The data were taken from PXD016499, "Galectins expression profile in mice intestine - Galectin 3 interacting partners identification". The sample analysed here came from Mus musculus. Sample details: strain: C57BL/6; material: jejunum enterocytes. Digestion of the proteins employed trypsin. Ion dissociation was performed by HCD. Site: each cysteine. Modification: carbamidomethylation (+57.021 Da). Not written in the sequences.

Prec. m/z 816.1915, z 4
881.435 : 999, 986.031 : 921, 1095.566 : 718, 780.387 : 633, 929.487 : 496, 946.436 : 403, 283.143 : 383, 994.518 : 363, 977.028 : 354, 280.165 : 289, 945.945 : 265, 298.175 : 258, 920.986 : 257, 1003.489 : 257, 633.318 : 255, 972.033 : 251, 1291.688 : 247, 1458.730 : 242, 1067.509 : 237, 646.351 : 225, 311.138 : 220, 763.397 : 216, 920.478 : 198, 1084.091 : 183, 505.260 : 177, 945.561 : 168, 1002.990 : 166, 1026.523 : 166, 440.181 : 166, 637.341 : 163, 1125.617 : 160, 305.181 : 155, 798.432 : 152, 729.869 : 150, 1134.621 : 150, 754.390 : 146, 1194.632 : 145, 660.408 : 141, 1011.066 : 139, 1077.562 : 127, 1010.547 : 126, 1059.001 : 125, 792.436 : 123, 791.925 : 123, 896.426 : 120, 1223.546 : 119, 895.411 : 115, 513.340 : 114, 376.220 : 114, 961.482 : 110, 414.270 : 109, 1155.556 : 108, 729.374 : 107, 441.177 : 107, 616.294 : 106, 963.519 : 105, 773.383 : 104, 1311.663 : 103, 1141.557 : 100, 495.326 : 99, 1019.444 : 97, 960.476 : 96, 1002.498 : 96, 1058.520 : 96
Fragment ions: 305.181 y3 +TGK, 376.220 y4 +A, 505.260 y5 +E, 633.318 y6 +Q, 780.387 y7 +F, 881.435 y8 +T, 994.518 y9 +L, 1095.566 y10 +T, 1194.632 y11 +V, 1291.688 y12 +P, 646.351 y12 2+, 798.432 y30 4+, 414.270 b4, 513.340 b5 +V, 660.408 b6 +F, 929.487 b18 2+, 986.031 b19 2+ +I, 1084.091 b21 2+ +PV, 1134.621 b22 2+ +T, 616.294 y6-NH3, 1077.562 y10-H2O, 637.341 y12-H2O 2+, 495.326 b5-H2O, 920.478 b18-H2O 2+, 977.028 b19-H2O 2+, 1125.617 b22-H2O 2+, 280.165 SIP-H2O internal, 298.175 SIP internal, 920.986 b18-H2O 2+ iso1
Candidate: ALKTVFGVEPDLTREGGSIPVTLTFQEATGK - confident, 99%
Elemental formula: C146H237N37O47 | Monoisotopic mass: 3260.7293 Da | Explained intensity: 59% | Bond coverage: 15 of 30 | Measured neutral mass: 3260.737 Da | Stretches of unproven order: L2-T4, G7-S18, T29-K31